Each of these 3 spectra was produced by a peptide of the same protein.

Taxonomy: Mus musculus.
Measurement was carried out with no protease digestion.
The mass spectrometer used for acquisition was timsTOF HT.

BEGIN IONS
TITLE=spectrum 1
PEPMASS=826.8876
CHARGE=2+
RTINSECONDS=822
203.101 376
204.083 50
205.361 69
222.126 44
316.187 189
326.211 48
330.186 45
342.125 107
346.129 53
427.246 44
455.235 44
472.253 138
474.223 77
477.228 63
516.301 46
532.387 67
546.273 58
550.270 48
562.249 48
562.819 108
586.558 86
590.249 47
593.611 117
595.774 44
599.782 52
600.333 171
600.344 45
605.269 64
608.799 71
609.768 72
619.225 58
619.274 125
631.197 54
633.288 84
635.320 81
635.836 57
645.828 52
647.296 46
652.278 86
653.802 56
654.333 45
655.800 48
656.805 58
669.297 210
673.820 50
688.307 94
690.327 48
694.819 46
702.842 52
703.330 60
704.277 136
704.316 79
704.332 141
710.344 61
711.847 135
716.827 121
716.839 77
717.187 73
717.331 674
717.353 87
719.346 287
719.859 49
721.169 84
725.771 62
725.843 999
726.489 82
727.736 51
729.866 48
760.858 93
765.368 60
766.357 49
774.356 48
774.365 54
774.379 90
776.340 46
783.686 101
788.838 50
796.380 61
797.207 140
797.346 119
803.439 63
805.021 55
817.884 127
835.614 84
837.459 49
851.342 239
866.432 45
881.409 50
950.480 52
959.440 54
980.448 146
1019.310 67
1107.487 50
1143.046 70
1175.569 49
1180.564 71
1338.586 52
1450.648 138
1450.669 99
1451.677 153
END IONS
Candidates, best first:
- SEEKDDFKQETLPS (99%)
Matched peaks: y2 203.101, y3 316.187, b3 346.129, b4 474.223, y5 546.273, b10-H2O(2+) 609.768, y11(2+) 654.333, b11(2+) 669.297, b6 704.277, y12-NH3(2+) 710.344, b12-H2O(2+) 716.839, b12-NH3(2+) 717.331, b12(2+) 725.843, b13-H2O(2+) 765.368, b13(2+) 774.365, precursor-H2O(2+) 817.884, b7 851.342, b9 1107.487, b12 1450.669, b12 iso1 1451.677

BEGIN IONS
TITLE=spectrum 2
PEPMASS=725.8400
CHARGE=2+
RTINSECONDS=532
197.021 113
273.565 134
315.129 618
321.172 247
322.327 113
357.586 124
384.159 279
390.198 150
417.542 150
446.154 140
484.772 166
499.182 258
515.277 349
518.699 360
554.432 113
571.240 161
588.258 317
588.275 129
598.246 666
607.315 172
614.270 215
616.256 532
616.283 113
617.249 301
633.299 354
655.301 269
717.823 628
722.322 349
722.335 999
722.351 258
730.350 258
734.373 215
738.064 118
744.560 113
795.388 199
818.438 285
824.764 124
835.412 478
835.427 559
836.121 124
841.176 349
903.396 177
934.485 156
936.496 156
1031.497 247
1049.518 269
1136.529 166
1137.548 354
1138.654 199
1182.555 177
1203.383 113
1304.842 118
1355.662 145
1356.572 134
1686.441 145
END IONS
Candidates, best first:
- ADQSDVIDSQASSK (99%)
Matched peaks: b3 315.129, y3 321.172, b4-H2O 384.159, DQSD internal 446.154, b5-H2O 499.182, a6 588.258, b6-H2O 598.246, y6 607.315, b6 616.256, y7 722.335, y8 835.412, y9 934.485, y10-H2O 1031.497, y10 1049.518, y11 1136.529

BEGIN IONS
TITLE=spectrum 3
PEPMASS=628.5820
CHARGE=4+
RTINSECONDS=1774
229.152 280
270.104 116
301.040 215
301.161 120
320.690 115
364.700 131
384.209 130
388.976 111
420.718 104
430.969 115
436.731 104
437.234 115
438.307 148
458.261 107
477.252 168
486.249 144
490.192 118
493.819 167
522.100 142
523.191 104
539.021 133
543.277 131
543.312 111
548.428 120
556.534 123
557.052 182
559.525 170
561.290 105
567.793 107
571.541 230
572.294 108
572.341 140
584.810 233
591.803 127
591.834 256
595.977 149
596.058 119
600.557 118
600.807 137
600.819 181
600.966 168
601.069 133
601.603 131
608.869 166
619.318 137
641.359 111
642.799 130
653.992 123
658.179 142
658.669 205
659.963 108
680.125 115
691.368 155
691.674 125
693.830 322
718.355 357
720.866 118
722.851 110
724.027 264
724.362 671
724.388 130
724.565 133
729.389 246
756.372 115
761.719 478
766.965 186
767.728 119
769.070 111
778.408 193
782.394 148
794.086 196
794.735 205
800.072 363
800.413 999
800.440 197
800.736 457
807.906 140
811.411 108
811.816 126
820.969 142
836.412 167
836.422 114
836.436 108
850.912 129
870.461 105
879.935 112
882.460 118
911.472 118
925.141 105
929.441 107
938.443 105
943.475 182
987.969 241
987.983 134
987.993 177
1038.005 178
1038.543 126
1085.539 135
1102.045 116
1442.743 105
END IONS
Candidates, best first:
- LPVKVTDSGSSEEKLYSLHPDPI (99%)
Matched peaks: y2 229.152, b4 438.307, b12-H2O(2+) 591.803, y10(2+) 591.834, b12(2+) 600.807, y6 691.368, y12(2+) 720.866, b14(2+) 729.389, b21(3+) 761.719, y21(3+) 767.728, y7 778.408, b22(3+) 794.086, y22(3+) 800.072, y22(3+) iso1 800.413, y14(2+) 807.906, y15(2+) 836.412, y16(2+) 879.935, y18(2+) 987.969

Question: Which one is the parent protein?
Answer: Osteopontin (Spp1, P10923).

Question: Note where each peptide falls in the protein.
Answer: LPVKVTDSGSSEEKLYSLHPDPI (17-39), SEEKDDFKQETLPS (62-75), ADQSDVIDSQASSK (235-248).

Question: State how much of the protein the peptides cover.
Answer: Residue count: 51 covered of 294 total (17%).